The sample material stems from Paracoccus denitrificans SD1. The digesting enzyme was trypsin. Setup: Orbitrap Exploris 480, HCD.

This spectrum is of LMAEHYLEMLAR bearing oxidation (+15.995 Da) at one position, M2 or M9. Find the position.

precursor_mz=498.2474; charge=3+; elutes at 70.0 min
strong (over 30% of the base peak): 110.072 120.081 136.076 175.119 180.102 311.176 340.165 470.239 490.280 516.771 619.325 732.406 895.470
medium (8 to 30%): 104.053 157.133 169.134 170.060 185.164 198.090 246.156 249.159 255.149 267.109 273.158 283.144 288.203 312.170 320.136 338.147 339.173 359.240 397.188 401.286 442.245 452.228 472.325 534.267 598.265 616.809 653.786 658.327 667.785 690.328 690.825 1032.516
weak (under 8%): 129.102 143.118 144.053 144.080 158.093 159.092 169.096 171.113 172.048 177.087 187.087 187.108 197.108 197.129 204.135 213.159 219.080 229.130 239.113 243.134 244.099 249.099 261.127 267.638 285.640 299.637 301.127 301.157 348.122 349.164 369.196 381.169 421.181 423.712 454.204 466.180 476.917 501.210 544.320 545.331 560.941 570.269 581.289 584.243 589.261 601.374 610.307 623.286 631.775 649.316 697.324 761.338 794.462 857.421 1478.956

M2 fits y5 at 619.325, y6 at 732.406 and y7 at 895.470; the alternative, M9, fails to. The modification is located at M2, i.e. LM[Oxidation]AEHYLEMLAR.

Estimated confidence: secure, 99%
Peak assignments:
mz,ion
104.053,Imm-M
110.072,Imm-H
136.076,Imm-Y
158.093,y1-NH3
175.119,y1
197.129,b2-CH4SO
219.080,int M[Oxidation]A
229.130,y2-NH3
239.113,int EH-CO
243.134,int LE
246.156,y2
249.099,int EH-H2O
261.127,b2
267.109,int EH
299.637,b5++
301.127,int HY
301.157,y5-H2O++
320.136,int AEH-H2O
338.147,int AEH
348.122,int M[Oxidation]AE
359.240,y3
381.169,b6++
476.917,p-CH4SO+++
490.280,y4
501.210,int AEHY
516.771,y8++
534.267,b5-CH4SO
570.269,a5
581.289,y9++
598.265,b5
616.809,y10++
619.325,y5
658.327,y11-CH4SO++
690.328,y11++
690.825,y11++ M+1
732.406,y6
895.470,y7